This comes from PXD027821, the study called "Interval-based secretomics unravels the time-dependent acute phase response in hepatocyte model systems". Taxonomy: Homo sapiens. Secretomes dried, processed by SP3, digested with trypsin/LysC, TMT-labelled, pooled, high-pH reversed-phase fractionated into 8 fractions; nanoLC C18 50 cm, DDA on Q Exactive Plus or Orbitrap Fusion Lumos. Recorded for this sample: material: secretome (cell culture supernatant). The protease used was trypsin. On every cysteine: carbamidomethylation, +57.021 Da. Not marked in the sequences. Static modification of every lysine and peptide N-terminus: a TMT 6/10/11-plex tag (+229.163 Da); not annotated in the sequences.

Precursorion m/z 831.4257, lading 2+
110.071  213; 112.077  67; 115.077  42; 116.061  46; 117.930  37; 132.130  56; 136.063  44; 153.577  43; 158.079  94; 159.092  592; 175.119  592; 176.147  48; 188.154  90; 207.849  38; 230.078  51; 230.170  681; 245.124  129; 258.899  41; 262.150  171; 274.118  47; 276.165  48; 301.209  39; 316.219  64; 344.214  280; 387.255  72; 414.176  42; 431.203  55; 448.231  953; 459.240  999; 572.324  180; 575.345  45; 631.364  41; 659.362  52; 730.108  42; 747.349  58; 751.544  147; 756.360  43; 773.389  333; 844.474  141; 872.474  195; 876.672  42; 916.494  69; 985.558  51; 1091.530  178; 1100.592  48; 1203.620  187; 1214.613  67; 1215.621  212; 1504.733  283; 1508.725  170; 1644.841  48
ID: NDLSGGVLNDWSR
Chance of being right: 99%
Mods: only the fixed ones
Chemical formula: C68[13C]4H113N20[15N]O24
Error: -0.2 ppm
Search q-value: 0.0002
From protein: Ectodysplasin-A (EDA, Q92838)
Position in protein: 264-276
Neutral mass: 1660.837 Da
Order not shown by the fragments: N9-D10
Peak labels: 175.119 -> y1 | 262.150 -> y2 | 448.231 -> y3 | 1203.620 -> y11 | 344.214 -> b1 | 459.240 -> b2 | 572.324 -> b3 | 659.362 -> b4 | 773.389 -> b6 | 872.474 -> b7 | 985.558 -> b8 | 1214.613 -> b10 | 245.124 -> y2-NH3 | 431.203 -> y3-NH3 | 756.360 -> b6-NH3 | 316.219 -> a1 | 631.364 -> a4 | 844.474 -> a7 | 230.078 -> internal ND | 274.118 -> internal WS | 159.092 -> Imm-W | 230.170 -> tag ion